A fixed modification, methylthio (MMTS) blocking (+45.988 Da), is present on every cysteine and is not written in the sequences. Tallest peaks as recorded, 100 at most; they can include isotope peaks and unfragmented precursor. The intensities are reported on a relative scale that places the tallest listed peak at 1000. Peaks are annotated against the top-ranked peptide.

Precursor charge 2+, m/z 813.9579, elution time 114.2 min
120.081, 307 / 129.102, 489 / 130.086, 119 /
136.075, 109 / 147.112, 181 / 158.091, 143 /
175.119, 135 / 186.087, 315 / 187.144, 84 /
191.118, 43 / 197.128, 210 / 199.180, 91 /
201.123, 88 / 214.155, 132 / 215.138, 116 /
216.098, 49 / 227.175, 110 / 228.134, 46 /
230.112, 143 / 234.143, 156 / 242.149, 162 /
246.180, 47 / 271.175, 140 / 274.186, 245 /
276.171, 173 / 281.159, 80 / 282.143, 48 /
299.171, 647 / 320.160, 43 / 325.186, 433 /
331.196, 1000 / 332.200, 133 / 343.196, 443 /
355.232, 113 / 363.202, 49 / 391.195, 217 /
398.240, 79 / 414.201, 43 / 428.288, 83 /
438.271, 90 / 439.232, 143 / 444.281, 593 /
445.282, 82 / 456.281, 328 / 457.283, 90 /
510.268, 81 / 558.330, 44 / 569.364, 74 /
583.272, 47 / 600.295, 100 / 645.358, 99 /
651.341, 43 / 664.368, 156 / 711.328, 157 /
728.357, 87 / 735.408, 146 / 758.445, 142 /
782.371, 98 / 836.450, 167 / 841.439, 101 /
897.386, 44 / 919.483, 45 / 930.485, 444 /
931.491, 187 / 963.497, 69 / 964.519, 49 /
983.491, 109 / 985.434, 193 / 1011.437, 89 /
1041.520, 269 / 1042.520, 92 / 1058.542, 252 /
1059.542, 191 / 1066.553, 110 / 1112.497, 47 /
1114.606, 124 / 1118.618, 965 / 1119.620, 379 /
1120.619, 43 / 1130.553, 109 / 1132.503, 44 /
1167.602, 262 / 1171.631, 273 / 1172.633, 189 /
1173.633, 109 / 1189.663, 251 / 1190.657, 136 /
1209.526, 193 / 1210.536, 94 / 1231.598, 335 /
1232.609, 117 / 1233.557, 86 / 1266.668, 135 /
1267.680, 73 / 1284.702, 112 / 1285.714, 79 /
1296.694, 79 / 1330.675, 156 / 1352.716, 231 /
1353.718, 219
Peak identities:
129.102	y1-H2O
130.086	y1-NH3
147.112	y1
187.144	a2
197.128	b2-H2O
215.138	b2
234.143	y2
299.171	LQG internal
325.186	b3-H2O
331.196	y3
332.200	y3+i
343.196	b3
355.232	QLL internal
428.288	a4
438.271	b4-H2O
444.281	y4
445.282	y4+i
456.281	b4
457.283	b4+i
558.330	y5
569.364	b5
645.358	y6
758.445	y7
930.485	y9
931.491	y9+i
1041.520	y10-NH3
1042.520	y10-NH3+i
1058.542	y10
1059.542	y10+i
1171.631	y11
1172.633	y11+i
1173.633	y11+2i
1284.702	y12
1285.714	y12+i
1296.694	b12
Best match: LTQLLQGDLSNIPSK [99%]
PTMs: none; Formula: C71H123N19O24; Monoisotopic mass: 1625.8988 Da; Precursor error: +1.5 ppm; Backbone bonds with an ion: 12 of 14; Taxon: Saccharomyces cerevisiae; Measured neutral mass: 1625.901 Da

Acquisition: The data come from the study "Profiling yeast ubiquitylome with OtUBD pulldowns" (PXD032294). Sample organism: Saccharomyces cerevisiae. Sample conditions: material: whole cell lysate, affinity pulldown eluate; medium: YPD; time: mid-exponential phase. Enzyme: trypsin. The spectra were recorded on Q Exactive.